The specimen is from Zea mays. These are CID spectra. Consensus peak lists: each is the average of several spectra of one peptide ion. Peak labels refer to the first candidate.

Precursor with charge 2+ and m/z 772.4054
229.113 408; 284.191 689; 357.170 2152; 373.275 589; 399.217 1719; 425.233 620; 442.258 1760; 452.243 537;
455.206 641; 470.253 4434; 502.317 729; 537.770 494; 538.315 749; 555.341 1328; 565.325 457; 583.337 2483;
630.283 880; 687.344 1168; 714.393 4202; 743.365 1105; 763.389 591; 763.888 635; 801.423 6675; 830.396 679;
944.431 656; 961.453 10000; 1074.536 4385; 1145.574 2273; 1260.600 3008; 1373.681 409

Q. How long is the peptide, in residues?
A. It contains 14 residues.

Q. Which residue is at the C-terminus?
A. Lysine [K].

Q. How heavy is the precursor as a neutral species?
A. Subtract 1.00728 from the m/z and multiply the result by 2: 1542.796 Da.

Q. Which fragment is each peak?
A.
* 229.113 = internal-ID
* 284.191 = b3
* 373.275 = y3
* 399.217 = b4
* 442.258 = a5
* 452.243 = b5-H2O
* 455.206 = internal-PDEL
* 470.253 = b5
* 502.317 = y4
* 537.770 = y9++
* 555.341 = a6
* 565.325 = b6-H2O
* 583.337 = b6
* 687.344 = y12++
* 714.393 = y6
* 743.365 = b7
* 763.389 = parent-H2O++
* 763.888 = parent-NH3++
* 801.423 = y7
* 830.396 = b8
* 944.431 = y8-NH3
* 961.453 = y8
* 1074.536 = y9
* 1145.574 = y10
* 1260.600 = y11
* 1373.681 = y12

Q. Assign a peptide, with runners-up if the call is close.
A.
* GLIDALC[Carbamidomethyl]SPDELIK - very high, 99%

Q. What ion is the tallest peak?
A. At m/z 961.453: y8, corresponding to the last 8 residues (CSPDELIK), charge 1+.

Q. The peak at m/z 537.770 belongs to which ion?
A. m/z 537.770 = y9++; the last 9 residues (LCSPDELIK), charge 2+.

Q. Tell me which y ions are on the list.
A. y3, y4, y6, y7, y8, y9, y10, y11 and y12.